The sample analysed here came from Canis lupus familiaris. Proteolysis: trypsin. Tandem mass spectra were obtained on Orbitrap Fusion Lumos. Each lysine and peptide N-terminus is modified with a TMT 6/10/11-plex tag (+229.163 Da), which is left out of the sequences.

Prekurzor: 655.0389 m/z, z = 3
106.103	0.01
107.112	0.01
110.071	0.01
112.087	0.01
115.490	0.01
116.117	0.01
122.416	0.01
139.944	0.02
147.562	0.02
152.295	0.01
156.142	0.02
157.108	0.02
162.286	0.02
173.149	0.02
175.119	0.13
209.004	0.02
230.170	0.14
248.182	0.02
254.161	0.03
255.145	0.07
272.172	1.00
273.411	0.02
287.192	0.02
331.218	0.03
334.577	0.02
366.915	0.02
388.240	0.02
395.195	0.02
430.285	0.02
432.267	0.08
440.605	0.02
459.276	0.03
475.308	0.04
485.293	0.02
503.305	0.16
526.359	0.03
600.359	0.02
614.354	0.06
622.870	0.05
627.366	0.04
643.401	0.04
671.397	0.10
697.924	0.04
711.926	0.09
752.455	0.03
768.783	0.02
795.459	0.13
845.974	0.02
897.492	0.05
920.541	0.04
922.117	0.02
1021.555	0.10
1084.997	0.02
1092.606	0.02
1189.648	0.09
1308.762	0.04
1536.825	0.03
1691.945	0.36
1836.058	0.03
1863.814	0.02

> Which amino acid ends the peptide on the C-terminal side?
Arginine, written R.

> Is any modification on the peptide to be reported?
No, nothing to report.

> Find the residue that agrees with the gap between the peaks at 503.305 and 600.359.
The gap comes to 97.054. The residue that fits is proline (P), residue mass 97.053.

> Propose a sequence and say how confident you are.
TTAPAPEPAKPGDPR (confidence 99%)

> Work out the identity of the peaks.
y1 175.119
y2 272.172
y7++ 485.293
b1 331.218
b2 432.267
b3 503.305
b4 600.359
b5 671.397
b7 897.492
b10++ 711.926
b13 1691.945
y1-H2O 157.108
y2-H2O 254.161
y2-NH3 255.145
a3 475.308
a5 643.401
int. PAPE 395.195
int. PAK 526.359
int. KPGD 627.366
int. PEPAK 752.455
int. PAKPGD 795.459
R-NH3 immonium 112.087
whole tag 230.170

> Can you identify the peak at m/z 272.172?
The identity of the m/z 272.172 peak is y2: the last 2 residues (PR), charge 1+.